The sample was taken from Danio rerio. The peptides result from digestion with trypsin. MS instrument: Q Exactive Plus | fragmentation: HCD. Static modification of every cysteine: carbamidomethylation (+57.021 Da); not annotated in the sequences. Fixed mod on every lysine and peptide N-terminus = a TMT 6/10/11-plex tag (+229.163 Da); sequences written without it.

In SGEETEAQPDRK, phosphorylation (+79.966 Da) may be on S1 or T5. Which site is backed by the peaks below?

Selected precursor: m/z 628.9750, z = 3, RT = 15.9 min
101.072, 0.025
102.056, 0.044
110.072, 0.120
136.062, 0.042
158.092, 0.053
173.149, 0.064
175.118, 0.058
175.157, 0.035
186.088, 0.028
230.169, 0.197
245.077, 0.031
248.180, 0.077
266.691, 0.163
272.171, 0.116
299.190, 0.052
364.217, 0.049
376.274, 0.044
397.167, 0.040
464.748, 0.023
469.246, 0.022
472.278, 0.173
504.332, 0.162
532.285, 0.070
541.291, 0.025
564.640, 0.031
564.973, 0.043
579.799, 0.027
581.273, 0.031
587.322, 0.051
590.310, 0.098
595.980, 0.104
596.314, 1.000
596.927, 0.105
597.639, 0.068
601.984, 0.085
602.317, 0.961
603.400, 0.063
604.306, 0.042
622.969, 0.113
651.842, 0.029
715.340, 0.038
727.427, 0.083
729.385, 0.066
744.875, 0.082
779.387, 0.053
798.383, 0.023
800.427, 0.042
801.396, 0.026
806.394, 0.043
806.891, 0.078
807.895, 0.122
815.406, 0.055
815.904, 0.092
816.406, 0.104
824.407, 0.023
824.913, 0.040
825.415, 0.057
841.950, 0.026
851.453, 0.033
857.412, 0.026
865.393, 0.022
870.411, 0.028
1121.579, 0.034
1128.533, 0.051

The modification is placed on S1, which gives S[+79.9663]GEETEAQPDRK. Localization to S1 is in line with b1 at 397.167, y8^2+ at 587.322 and y11^2+ at 744.875; localization to T5 is not.

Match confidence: 99%
Ion assignments:
101.072	imm(Q)
102.056	imm(E)
230.169	cleaved tag
266.691	y2^2+
364.217	y4-NH3^2+
376.274	y1
397.167	b1
472.278	y6^2+
587.322	y8^2+
596.314	prec-H3PO4^3+
622.969	prec-H2O^3+
651.842	y9^2+
715.340	b5-H3PO4
727.427	y4-NH3
744.875	y11^2+